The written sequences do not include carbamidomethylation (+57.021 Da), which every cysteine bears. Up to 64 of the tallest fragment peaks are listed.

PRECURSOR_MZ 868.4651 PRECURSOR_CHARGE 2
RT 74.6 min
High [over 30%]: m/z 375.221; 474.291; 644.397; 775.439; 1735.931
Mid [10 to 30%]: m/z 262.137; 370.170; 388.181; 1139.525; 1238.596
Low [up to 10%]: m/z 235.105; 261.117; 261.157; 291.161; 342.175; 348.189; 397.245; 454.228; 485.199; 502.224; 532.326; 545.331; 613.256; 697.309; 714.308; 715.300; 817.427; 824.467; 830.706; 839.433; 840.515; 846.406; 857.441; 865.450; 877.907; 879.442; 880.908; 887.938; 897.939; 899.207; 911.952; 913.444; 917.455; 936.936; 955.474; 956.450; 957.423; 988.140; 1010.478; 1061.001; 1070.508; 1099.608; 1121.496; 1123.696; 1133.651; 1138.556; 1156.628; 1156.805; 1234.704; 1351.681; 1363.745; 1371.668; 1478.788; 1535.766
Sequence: YALTDFNAPVVGDLLK
Estimated confidence: 90%
Chemical formula: C81H126N18O24
Calculated monoisotopic mass: 1734.9192 Da
Precursor mass error: -2.1 ppm
Source protein: Zinc ribbon domain protein (CPM_1147, A0A1N5UXY0)
Position in protein: 73-88
Species: Cuniculiplasma divulgatum
Assignments: 235.105: b2, 348.189: b3, 545.331: y5, 644.397: y6, 840.515: y8

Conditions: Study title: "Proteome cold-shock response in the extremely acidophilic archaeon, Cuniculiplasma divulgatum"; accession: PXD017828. The sample under study is from Cuniculiplasma divulgatum. Recorded for this sample: strain: S5 (JCM 30642T); material: cells; medium: modified DSMZ medium 88. Digestion protease: trypsin.